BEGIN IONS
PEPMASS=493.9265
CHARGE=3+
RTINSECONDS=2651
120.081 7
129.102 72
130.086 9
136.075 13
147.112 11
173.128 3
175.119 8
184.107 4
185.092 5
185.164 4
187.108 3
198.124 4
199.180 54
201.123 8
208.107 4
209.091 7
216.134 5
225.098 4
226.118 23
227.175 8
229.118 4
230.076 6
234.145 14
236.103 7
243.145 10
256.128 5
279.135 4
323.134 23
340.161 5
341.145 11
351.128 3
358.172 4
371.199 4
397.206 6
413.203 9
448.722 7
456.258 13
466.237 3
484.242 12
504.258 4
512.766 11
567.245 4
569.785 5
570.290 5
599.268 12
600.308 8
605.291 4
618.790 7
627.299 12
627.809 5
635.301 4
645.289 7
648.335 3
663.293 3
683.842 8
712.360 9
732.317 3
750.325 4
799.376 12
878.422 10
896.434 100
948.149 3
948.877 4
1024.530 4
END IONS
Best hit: IIDNKPSIDSYSK
Assignment confidence: 0.99
Not ruled out: none close
Chemical formula: C65H106N16O23 | Theoretical neutral mass: 1478.7617 Da | Bond coverage: 12 of 12 | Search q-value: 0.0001 | Precursor neutral mass: 1478.758 Da
Fragment ions:
ion	m/z
y1-H2O	129.102
y1-NH3	130.086
imm(Y)	136.075
y1	147.112
int(SI-CO)	173.128
int(PS)	185.092
a2	199.180
int(SI)	201.123
y2-H2O	216.134
b2	227.175
int(ID)	229.118
int(DN)	230.076
y2	234.145
int(NK)	243.145
int(DNK)	358.172
y3	397.206
int(PSID)	413.203
y8^2	448.722
y4-H2O	466.237
y4	484.242
y9-NH3^2	504.258
y9^2	512.766
y10^2	569.785
y10^2 iso1	570.290
y5	599.268
y11-NH3^2	618.790
y11^2	627.299
int(PSIDSY)	663.293
y12^2	683.842
y6	712.360
y7	799.376
y8-H2O	878.422
y8	896.434
y9	1024.530

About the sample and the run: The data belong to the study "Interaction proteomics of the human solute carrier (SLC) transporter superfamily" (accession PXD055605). The sample analysed here came from Homo sapiens. Sample details: strain: HEK 293 Jump In T-REx; material: cells; genotype: overexpression of strep-HA-tagged SLC15A3; treatment: doxycycline induction; dose: 1 µg/mL doxycycline; time: 24 h induction; medium: high-glucose DMEM with 10% FBS; extract: StrepTactin affinity purification. enzyme=trypsin. Instrument = Q Exactive; fragmentation = HCD.